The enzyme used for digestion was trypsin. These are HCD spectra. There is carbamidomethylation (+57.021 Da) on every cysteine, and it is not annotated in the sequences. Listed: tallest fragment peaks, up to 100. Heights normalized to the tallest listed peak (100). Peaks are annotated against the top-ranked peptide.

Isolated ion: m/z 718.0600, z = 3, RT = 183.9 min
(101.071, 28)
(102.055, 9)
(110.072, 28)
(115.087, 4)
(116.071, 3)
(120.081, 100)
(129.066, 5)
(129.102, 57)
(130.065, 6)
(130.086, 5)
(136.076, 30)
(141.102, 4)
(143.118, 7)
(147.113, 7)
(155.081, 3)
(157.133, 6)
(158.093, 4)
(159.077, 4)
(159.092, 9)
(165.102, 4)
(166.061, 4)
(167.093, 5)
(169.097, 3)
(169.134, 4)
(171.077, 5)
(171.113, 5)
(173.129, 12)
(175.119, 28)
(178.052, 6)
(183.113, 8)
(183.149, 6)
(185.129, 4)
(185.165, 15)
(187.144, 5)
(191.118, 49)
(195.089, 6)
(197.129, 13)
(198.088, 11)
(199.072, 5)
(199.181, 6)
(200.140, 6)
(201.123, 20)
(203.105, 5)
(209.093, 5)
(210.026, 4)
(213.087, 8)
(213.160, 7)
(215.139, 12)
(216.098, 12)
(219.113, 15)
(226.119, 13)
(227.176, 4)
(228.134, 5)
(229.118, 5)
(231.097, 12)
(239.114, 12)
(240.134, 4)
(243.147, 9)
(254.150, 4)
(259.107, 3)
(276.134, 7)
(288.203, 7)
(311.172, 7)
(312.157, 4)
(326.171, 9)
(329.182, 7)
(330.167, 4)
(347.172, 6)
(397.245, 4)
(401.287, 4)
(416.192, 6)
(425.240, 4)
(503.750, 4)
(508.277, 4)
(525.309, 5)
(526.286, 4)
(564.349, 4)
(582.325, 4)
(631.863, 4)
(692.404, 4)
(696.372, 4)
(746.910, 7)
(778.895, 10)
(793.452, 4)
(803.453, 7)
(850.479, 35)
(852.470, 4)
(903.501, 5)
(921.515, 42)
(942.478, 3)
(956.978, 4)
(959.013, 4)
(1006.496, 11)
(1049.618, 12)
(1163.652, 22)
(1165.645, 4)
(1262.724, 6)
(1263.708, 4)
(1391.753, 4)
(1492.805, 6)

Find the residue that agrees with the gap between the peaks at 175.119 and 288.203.
Taking the difference yields 113.084, in agreement with leucine or isoleucine (L/I), residue mass 113.084.

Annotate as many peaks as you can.
175.119 [y1] | 288.203 [y2] | 401.287 [y3] | 564.349 [y4] | 692.404 [y5] | 793.452 [y6] | 850.479 [y7] | 921.515 [y8] | 1049.618 [y9] | 525.309 [y9++] | 1163.652 [y10] | 582.325 [y10++] | 1262.724 [y11] | 631.863 [y11++] | 1391.753 [y12] | 1492.805 [y13] | 746.910 [y13++] | 803.453 [y14++] | 903.501 [y16++] | 219.113 [b2] | 347.172 [b3] | 158.093 [y1-NH3] | 416.192 [b4-H2O] | 191.118 [a2] | 129.066 [internal AG] | 159.077 [internal GT] | 173.129 [internal SL-CO] | 183.113 [internal SL-H2O] | 187.144 [internal LT-CO] | 197.129 [internal LT-H2O] | 198.088 [internal QS-H2O] | 199.181 [internal LL-CO] | 200.140 [internal KA] | 201.123 [internal SL] | 213.087 [internal TE-H2O] | 215.139 [internal LT] | 216.098 [internal QS] | 227.176 [internal LL] | 229.118 [internal EV] | 231.097 [internal TE] | 243.147 [internal NK] | 276.134 [internal FQ] | 311.172 [internal QSL-H2O] | 312.157 [internal TEV-H2O] | 329.182 [internal QSL] | 330.167 [internal TEV] | 101.071 [imm(Q)] | 102.055 [imm(E)] | 120.081 [imm(F)] | 136.076 [imm(Y)]

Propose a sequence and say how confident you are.
  AFQSLLTEVNKAGTQYLLR	0.90